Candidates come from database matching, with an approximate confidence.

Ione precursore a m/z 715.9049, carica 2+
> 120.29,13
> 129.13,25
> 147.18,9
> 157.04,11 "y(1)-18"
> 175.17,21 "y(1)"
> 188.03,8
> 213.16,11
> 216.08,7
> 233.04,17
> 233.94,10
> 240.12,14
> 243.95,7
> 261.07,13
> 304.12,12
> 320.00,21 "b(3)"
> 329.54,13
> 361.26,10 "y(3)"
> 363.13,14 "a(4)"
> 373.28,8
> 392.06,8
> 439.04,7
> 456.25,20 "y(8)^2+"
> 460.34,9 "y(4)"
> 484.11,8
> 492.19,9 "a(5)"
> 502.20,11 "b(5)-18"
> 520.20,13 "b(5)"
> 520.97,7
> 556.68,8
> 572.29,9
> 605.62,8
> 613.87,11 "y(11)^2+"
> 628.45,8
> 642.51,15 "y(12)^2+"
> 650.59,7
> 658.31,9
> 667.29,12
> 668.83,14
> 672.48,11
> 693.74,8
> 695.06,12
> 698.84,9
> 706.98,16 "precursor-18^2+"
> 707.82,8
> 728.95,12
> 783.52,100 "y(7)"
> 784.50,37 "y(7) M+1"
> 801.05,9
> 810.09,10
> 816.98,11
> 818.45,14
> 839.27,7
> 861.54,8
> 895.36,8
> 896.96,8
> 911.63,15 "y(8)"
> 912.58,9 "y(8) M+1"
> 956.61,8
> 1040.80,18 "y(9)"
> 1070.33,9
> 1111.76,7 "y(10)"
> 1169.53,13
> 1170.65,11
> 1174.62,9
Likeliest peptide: FGDAEKPLLVSVR
Probability: 0.99
Elemental formula: C65H107N17O19 | Matched intensity: 44% | Bonds covered: 9 of 12 | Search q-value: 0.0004 | Residues the ladder does not order: P7-L9, S11-V12

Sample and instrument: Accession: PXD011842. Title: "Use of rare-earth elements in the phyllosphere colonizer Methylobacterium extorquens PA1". The sample comes from Methylorubrum extorquens PA1. Cleaved with trypsin. MS/MS on Orbitrap Fusion, fragmentation by HCD. The fragment scans are low resolution (about ±0.5 m/z).